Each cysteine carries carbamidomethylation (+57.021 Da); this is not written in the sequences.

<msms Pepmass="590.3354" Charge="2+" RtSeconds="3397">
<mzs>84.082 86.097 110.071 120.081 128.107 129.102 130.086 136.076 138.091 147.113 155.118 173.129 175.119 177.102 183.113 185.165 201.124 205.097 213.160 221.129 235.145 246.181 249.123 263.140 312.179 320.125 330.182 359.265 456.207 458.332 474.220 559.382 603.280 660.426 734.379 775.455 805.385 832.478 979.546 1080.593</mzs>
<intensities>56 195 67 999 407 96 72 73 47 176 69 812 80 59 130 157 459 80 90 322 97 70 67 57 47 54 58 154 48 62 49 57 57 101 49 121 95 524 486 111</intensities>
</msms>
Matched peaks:
K-NH3 immonium: 84.082
L/I immonium: 86.097
F immonium: 120.081
y1-H2O: 129.102
y1-NH3: 130.086
y1: 147.113
a2: 173.129
internal FG-CO: 177.102
b2-H2O: 183.113
internal VL-CO: 185.165
b2: 201.124
internal FG: 205.097
internal VL: 213.160
internal TF-CO: 221.129
y2: 246.181
internal TF: 249.123
internal FGD: 320.125
b3-H2O: 330.182
y3: 359.265
y4: 458.332
y5: 559.382
b6-H2O: 603.280
y6: 660.426
y7: 775.455
y8: 832.478
y9: 979.546
y10: 1080.593
Potential peptides:
- VTFGDTTVLVK - secure, 99%
Modifications: none
Calculated monoisotopic mass: 1178.6547 Da
Explained intensity: 83%
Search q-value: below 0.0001
Observed mass: 1178.656 Da

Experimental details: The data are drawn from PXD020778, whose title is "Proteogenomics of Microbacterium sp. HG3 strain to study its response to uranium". Sample organism: Microbacterium sp. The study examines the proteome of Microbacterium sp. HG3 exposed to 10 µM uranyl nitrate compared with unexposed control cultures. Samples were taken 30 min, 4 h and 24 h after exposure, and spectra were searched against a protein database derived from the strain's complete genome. Recorded for this sample: strain: HG3. Digestion: trypsin. Run on Q Exactive HF.